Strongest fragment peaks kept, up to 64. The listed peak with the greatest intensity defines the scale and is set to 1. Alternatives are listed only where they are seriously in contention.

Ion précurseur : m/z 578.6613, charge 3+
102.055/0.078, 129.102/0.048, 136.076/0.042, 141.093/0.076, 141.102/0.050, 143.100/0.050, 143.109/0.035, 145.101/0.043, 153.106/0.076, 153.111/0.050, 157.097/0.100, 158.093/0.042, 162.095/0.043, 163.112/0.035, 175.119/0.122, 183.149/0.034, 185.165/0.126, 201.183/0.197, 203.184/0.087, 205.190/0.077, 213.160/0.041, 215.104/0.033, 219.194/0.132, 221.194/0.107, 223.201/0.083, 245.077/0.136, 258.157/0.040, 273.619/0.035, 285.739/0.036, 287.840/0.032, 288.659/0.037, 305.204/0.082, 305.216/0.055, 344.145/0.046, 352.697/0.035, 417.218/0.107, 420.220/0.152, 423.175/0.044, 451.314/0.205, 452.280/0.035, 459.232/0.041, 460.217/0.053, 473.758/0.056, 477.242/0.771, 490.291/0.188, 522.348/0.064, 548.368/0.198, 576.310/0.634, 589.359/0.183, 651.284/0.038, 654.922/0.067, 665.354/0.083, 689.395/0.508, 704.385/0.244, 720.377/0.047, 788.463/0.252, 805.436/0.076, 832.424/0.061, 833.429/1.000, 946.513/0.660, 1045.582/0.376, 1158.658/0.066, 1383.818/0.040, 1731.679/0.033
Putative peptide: [+304.2054]-GQVDEIVLVGGSTR
Conf.: 99%
PTMs: an iTRAQ 8-plex tag on the N-terminus | Formula: C67[13C]7H128N21[15N]O25 | Explained intensity: 71% | Cleavages seen: 10 of 13
Fragment matches:
102.055/0.078 (imm(E)), 129.102/0.048 (int. VG-CO), 136.076/0.042 (?), 141.093/0.076 (?), 141.102/0.050 (?), 143.100/0.050 (?), 143.109/0.035 (?), 145.101/0.043 (?), 153.106/0.076 (?), 153.111/0.050 (?), 157.097/0.100 (int. VG), 158.093/0.042 (y1-NH3), 162.095/0.043 (?), 163.112/0.035 (?), 175.119/0.122 (y1), 183.149/0.034 (?), 185.165/0.126 (int. IV-CO), 201.183/0.197 (?), 203.184/0.087 (?), 205.190/0.077 (?), 213.160/0.041 (int. IV), 215.104/0.033 (int. VD), 219.194/0.132 (?), 221.194/0.107 (?), 223.201/0.083 (?), 245.077/0.136 (int. DE), 258.157/0.040 (y2-H2O), 273.619/0.035 (?), 285.739/0.036 (?), 287.840/0.032 (?), 288.659/0.037 (y6(2+)), 305.204/0.082 (?), 305.216/0.055 (cleaved tag), 344.145/0.046 (int. VDE), 352.697/0.035 (?), 417.218/0.107 (?), 420.220/0.152 (y4), 423.175/0.044 (?), 451.314/0.205 (?), 452.280/0.035 (?), 459.232/0.041 (y5-H2O), 460.217/0.053 (y5-NH3), 473.758/0.056 (?), 477.242/0.771 (y5), 490.291/0.188 (b2), 522.348/0.064 (?), 548.368/0.198 (?), 576.310/0.634 (y6), 589.359/0.183 (b3), 651.284/0.038 (?), 654.922/0.067 (?), 665.354/0.083 (?), 689.395/0.508 (y7), 704.385/0.244 (b4), 720.377/0.047 (?), 788.463/0.252 (y8), 805.436/0.076 (a5), 832.424/0.061 (?), 833.429/1.000 (b5), 946.513/0.660 (b6), 1045.582/0.376 (b7), 1158.658/0.066 (b8), 1383.818/0.040 (?), 1731.679/0.033 (?)

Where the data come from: Material from Phaeodactylum tricornutum was analysed. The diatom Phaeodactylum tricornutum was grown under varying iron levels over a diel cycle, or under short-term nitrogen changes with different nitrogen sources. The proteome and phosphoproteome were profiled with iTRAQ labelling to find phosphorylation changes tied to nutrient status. The experiment used LTQ Orbitrap Velos as its mass spectrometer.